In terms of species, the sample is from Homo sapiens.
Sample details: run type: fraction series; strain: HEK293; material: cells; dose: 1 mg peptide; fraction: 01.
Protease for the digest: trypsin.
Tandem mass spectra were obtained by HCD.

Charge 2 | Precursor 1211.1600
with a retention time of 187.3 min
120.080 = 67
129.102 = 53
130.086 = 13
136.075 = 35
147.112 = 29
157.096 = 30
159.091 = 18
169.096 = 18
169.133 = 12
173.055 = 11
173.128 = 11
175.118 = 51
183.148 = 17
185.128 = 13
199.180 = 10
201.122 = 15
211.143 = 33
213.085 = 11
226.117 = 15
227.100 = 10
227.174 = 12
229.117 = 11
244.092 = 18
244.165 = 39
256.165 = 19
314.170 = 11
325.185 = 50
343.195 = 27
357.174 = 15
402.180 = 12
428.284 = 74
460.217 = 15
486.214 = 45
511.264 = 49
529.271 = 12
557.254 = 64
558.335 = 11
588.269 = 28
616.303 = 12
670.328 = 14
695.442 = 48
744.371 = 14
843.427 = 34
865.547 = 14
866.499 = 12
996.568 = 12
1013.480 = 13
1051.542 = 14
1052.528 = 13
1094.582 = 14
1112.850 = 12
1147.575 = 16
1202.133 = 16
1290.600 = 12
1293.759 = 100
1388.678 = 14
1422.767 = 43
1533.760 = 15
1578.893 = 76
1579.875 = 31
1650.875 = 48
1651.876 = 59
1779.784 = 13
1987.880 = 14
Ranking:
* (carb)-IVSWSQVGVEPSIMGIGPIPAIK, 99%
Monoisotopic mass: 2420.3138 Da
Bonds covered: 12 of 22
From protein: Acetyl-CoA acetyltransferase, cytosolic (ACAT2, Q9BWD1)
Location: 280-302
Organism: Homo sapiens
Stretches of unproven order: G8-E10, P11-M14, G15-I16, G17-I19, P20-I22
Interpreted peaks:
129.10  a1
130.09  y1-NH3
147.11  y1
157.10  b1
159.09  immonium W
169.10  internal PA
173.13  internal SI-CO
183.15  internal PI-CO
185.13  internal AI
201.12  internal SI
211.14  internal PI
227.10  internal EP
229.12  internal VE
256.17  b2
325.19  b3-H2O
343.20  b3
428.28  y4
460.22  internal VSWS
511.26  b4-H2O
529.27  b4
616.30  b5
695.44  y7
744.37  b6
843.43  b7
865.55  y9
1293.76  y13
1578.89  y16